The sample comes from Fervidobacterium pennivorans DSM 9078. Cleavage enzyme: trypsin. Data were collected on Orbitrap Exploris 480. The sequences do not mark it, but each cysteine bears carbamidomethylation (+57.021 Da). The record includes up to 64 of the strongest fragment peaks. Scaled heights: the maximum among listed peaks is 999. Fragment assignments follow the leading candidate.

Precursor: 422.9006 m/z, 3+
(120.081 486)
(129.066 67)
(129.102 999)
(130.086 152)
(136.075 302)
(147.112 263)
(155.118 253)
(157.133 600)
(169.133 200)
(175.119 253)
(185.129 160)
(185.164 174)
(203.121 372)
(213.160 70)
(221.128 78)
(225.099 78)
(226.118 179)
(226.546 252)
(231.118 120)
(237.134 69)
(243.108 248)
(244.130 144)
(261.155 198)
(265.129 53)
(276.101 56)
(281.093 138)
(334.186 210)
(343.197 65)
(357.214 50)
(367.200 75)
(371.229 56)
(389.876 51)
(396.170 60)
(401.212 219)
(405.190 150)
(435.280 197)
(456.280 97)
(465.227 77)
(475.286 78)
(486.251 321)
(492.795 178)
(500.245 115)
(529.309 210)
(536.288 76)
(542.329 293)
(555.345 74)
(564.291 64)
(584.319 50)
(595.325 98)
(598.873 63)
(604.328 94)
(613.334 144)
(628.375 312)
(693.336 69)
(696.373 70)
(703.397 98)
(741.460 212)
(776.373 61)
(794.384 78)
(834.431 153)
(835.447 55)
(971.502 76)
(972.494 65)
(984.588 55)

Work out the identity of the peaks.
147.112 → y1+
261.155 → y2+
475.286 → y4+
604.328 → y5+
703.397 → y6+
834.431 → y7+
971.502 → y8+
486.251 → y8++
389.876 → y10+++
564.291 → b5+
129.102 → y1-H2O+
130.086 → y1-NH3+
244.130 → y2-NH3+
357.214 → y3-NH3+
343.197 → y6-H2O++
169.133 → a2+

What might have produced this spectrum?
VPVHMVETINK (confidence 0.99)
Another precursor seems to contribute: ALVDKLVKPER [z=3] - y1+ 175.119, b2+ 185.129, y3+ 401.212, y4+ 529.309, y5+ 628.375, y6+ 741.460